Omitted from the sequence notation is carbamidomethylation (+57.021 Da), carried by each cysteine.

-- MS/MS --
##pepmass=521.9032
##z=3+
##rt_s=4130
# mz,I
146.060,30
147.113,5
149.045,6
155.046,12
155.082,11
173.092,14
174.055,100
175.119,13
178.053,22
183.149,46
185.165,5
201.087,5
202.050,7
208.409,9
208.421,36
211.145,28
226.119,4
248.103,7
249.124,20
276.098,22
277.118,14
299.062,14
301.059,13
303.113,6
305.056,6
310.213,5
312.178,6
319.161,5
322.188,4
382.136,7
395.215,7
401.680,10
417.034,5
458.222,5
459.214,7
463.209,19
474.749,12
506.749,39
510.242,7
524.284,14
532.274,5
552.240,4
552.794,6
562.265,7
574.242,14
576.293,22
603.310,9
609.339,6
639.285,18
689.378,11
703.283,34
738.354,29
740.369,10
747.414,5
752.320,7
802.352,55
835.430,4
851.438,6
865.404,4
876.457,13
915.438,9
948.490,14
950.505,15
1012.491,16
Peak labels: 175.119 y1, 312.178 y2, 459.214 y3, 574.242 y4, 703.283 y5, 802.352 y6, 401.680 y6(2+), 915.438 y7, 458.222 y7(2+), 1012.491 y8, 506.749 y8(2+), 276.098 b2, 395.215 y3-64, 510.242 y4-64, 639.285 y5-64, 738.354 y6-64, 851.438 y7-64, 948.490 y8-64, 474.749 y8-64(2+), 562.265 y9-18(2+), 248.103 a2, 310.213 int PIV
Likeliest peptide: GW[+31.9898]FEPIVEDM[+15.9949]HR
Est. probability: 85%
Mods: dioxidation on W2 and oxidation on M10
Formula: C69H98N18O22S

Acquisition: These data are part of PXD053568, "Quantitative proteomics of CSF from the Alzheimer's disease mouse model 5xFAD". Organism of origin: Mus musculus. Recorded for this sample: material: cerebrospinal fluid. Proteolysis was carried out with trypsin. Precursors were fragmented using HCD; instrument: Q Exactive HF.